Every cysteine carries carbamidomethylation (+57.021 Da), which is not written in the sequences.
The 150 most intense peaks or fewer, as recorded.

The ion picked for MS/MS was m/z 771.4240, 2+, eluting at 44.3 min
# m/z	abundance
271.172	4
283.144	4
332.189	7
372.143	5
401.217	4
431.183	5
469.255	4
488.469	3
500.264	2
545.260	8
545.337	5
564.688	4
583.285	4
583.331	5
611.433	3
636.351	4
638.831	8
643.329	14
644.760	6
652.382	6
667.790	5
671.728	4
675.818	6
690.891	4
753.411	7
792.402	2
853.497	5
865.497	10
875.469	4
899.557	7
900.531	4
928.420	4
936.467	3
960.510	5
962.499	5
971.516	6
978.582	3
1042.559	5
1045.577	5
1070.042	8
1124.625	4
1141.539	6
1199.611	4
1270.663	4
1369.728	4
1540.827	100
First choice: SALEVIM[Oxidation]TVLHAGGK
Chance of being right: 90%
PTMs: oxidation on M7; Chemical formula: C67H116N18O21S; Theoretical neutral mass: 1540.8283 Da; Error: +3.3 ppm; Explained intensity: 8%; Bond coverage: 5 of 14; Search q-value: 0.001; Stretches of unproven order: S1-L3, E4-V5, I6-V9, A12-K15
Ions assigned:
332.189  y4
469.255  y5
500.264  b5
960.510  b9
1042.559  y10
1270.663  y12

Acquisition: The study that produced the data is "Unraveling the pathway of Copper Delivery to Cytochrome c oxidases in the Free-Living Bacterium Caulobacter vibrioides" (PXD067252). This sample is of Caulobacter vibrioides NA1000 origin. The sample: strain: NA1000; material: whole cells. Digestion enzyme: trypsin. Acquired on timsTOF Pro.